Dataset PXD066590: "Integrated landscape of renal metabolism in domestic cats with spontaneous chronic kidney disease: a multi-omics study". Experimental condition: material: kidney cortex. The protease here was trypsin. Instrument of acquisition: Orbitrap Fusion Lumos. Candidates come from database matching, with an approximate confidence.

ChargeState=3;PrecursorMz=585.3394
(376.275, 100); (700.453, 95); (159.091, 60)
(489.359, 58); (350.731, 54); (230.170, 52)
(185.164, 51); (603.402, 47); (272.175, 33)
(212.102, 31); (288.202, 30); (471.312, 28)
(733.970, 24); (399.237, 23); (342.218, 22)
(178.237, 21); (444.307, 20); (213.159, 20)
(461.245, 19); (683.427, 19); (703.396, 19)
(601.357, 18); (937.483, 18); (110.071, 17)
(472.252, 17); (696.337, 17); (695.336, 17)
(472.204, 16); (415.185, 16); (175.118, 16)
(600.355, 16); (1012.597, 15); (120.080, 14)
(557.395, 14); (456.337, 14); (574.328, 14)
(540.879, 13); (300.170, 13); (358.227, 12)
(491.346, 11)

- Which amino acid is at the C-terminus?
  K (lysine).

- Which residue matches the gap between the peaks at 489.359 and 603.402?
  Gap of 114.043 observed, consistent with residue mass 114.043 for asparagine (N).

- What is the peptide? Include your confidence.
  LVWIETPTNPNLK[TMT6plex]
ID confidence: secure, 99%

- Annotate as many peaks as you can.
  376.28 [y1], 489.36 [y2], 603.40 [y3], 700.45 [y4], 350.73 [y4(2+)], 1012.60 [y7], 213.16 [b2], 399.24 [b3], 683.43 [y4-17], 342.22 [y4-17(2+)], 185.16 [a2], 212.10 [internal NP], 272.18 [internal WI-28], 300.17 [internal WI], 159.09 [imm. W], 230.17 [whole tag]